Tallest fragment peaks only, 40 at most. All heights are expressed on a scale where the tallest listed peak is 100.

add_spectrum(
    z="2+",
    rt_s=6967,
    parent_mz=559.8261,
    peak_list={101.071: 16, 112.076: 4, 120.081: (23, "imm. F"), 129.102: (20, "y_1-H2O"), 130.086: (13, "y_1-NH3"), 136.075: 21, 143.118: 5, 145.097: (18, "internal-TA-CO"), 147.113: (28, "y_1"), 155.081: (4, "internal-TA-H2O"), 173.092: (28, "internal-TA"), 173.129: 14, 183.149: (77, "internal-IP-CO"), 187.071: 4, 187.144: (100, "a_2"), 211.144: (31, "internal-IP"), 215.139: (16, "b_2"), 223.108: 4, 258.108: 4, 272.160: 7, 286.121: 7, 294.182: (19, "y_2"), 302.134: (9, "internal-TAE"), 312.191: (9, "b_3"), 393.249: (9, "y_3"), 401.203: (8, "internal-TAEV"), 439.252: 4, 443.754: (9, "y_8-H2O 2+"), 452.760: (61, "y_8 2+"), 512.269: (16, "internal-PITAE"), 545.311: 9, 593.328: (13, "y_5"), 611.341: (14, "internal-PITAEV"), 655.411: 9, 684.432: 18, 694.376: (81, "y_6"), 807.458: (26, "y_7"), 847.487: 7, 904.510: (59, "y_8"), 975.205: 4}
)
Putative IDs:
#1 TIPITAEVFK | 99%
Mods: none
Formula: C53H87N11O15
Calculated mass: 1117.6383 Da
Share of listed intensity explained: 83%
Neutral mass: 1117.638 Da
Residues the ladder does not order: T1-I2, A6-E7

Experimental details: Organism of origin: Homo sapiens. Experimental condition: method: Q Exactive, LC-MS/MS. The data were collected using HCD fragmentation.